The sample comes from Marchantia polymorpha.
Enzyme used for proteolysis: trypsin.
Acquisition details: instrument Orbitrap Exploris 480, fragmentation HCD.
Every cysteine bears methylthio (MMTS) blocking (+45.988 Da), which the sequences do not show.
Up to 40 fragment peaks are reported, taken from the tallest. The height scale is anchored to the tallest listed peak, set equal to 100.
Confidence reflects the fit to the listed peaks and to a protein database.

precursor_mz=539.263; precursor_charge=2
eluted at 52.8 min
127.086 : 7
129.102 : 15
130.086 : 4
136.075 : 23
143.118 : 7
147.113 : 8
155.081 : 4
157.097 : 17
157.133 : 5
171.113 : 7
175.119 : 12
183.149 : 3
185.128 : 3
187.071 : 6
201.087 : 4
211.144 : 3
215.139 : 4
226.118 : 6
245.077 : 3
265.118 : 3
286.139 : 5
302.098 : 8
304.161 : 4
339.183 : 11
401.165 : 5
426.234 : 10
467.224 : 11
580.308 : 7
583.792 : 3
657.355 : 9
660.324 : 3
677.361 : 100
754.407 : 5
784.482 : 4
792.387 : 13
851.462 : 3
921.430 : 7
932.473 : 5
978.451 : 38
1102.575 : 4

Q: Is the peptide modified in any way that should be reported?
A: No, there is none to report.

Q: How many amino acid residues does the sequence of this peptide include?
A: 9 amino acid residues.

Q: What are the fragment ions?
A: 175.119 [y(1) +R] | 304.161 [y(2) +E] | 467.224 [y(3) +Y] | 580.308 [y(4) +L] | 677.361 [y(5) +P] | 339.183 [y(5)^2+] | 792.387 [y(6) +D] | 921.430 [y(7) +E] | 978.451 [y(8) +G] | 157.097 [b(2) +VG] | 286.139 [b(3) +E] | 401.165 [b(4) +D] | 129.102 [a(2)] | 183.149 [internal PL-28] | 187.071 [internal GE] | 211.144 [internal PL] | 245.077 [internal ED] | 302.098 [internal GED] | 136.075 [imm Y]

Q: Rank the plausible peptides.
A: VGEDPLYER
Probability correct: 99%